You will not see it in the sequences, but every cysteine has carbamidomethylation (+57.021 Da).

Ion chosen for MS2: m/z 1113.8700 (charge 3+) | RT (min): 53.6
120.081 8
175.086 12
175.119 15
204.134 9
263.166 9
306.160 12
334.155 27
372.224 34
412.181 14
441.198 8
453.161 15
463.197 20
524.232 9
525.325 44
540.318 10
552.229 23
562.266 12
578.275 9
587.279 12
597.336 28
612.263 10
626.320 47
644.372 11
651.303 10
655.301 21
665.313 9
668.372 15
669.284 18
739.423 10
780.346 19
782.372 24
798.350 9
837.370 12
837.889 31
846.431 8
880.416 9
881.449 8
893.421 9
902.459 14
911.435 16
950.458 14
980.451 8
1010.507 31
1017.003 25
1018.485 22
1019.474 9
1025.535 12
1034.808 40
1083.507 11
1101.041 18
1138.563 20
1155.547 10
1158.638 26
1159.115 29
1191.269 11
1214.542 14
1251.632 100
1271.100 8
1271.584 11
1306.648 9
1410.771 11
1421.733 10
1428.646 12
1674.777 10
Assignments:
mz,ion
204.134,y(2)
372.224,y(4)
412.181,int PGAGE
441.198,int PEDV
453.161,b(4)-H2O
540.318,y(6)
552.229,b(5)-H2O
597.336,y(7)
626.320,y(14)^2
665.313,b(6)-H2O
668.372,y(8)
780.346,b(7)-H2O
798.350,b(7)
893.421,b(8)-H2O
911.435,b(8)
1010.507,b(9)
1017.003,y(23)^2
1025.535,y(12)
1101.041,y(25)^2
1138.563,b(10)
1251.632,y(14)
1306.648,b(12)
1421.733,y(16)
Peptide call: EPEDVIDLVQPAPGAGEAEGLPEGTQAAGPAPAGK selected as M+1
ID confidence: 90%
Lower-ranked matches: none in contention
Share of listed intensity explained: 44%
Observed mass: 3338.588 Da (M+1 peak)
Order taken from the database: E1-D7, P11-A12, P13-E19, G20-L21, P22-E23, G24-A27, P30-A31, P32-A33, G34-K35

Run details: Source species: Homo sapiens. Fragmentation = HCD.